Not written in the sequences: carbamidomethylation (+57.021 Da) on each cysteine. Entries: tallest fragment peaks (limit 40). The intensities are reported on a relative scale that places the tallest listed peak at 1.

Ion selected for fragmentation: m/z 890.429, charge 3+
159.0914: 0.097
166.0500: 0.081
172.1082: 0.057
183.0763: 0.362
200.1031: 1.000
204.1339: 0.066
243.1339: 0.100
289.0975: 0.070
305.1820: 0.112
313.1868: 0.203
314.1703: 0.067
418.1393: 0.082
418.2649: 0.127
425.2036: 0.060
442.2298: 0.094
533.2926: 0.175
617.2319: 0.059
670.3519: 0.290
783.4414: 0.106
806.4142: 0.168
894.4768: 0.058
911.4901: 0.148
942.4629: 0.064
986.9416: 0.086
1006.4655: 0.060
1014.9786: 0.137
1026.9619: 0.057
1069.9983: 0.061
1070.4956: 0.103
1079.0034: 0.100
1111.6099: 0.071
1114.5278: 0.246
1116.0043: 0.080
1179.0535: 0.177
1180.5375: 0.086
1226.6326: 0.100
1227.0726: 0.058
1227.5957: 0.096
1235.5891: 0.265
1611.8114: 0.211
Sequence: AQLEAQCQEPCKDTVQIHDITGK, probability 99%
Mods: only the fixed ones; Calculated mass: 2668.2585 Da; Matched intensity: 87%; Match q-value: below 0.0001; Neutral mass: 2668.265 Da; Specificity: one end was not made by the enzyme; Order not fixed by the main ion series: A1-Q2, C7-E9, P10-K12, T14-V15, G22-K23
Assignments:
172.1082,a2
183.0763,b2-NH3
200.1031,b2
204.1339,y2
243.1339,int. LE
289.0975,int. QC
305.1820,y3
313.1868,b3
314.1703,int. LEA
418.1393,int. CQE
418.2649,y4
425.2036,b4-NH3
442.2298,b4
533.2926,y5
670.3519,y6
783.4414,y7
806.4142,y14++
894.4768,y8-NH3
911.4901,y8
1006.4655,y17-NH3++
1014.9786,y17++
1069.9983,y18-H2O++
1070.4956,y18-NH3++
1079.0034,y18++
1111.6099,y10
1114.5278,y19++
1179.0535,y20++
1226.6326,y11
1227.0726,y21-NH3++
1235.5891,y21++
1611.8114,y14

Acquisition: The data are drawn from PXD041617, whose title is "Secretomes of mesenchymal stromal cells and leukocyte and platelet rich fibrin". The sample was sourced from Homo sapiens. The sample: material: L-PRF conditioned medium; extract: conditioned medium, 3 kDa ultrafiltration. Enzyme used for proteolysis: trypsin. For these measurements the instrument was LTQ Orbitrap Elite and fragmentation was done by HCD.